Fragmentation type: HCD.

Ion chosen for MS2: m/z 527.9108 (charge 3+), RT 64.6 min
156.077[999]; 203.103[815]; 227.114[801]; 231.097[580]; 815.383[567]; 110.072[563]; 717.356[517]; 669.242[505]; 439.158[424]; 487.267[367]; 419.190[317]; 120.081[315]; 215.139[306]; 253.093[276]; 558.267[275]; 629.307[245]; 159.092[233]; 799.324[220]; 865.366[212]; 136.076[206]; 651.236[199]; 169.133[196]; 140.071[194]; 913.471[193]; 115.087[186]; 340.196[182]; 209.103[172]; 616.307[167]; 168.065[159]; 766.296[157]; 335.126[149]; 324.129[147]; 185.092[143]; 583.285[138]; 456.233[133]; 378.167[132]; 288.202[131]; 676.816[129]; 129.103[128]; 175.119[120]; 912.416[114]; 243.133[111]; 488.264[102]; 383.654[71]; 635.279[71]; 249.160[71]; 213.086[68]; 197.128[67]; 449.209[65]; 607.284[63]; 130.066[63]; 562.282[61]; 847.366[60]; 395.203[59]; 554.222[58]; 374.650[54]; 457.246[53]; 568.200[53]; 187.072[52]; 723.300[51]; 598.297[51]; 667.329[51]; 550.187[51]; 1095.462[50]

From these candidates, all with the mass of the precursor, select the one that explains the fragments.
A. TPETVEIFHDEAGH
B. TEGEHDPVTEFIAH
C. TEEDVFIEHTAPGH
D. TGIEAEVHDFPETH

TEGEHDPVTEFIAH, choice B. Matches (b and y ions) = 1 for A, 17 for B, 2 for C and 1 for D.

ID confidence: almost certain
Annotation:
156.077,y(1)
227.114,y(2)
340.196,y(3)
487.267,y(4)
616.307,y(5)
717.356,y(6)
913.471,y(8)
457.246,y(8)++
583.285,y(10)++
231.097,b(2)
554.222,b(5)
669.242,b(6)
335.126,b(6)++
766.296,b(7)
383.654,b(7)++
865.366,b(8)
1095.462,b(10)
209.103,y(2)-H2O
598.297,y(5)-H2O
213.086,b(2)-H2O
651.236,b(6)-H2O
374.650,b(7)-H2O++
847.366,b(8)-H2O
203.103,a(2)
169.133,int PV-CO
187.072,int EG
197.128,int PV
253.093,int HD
324.129,int GEH
378.167,int TEF
439.158,int GEHD
110.072,immonium H
120.081,immonium F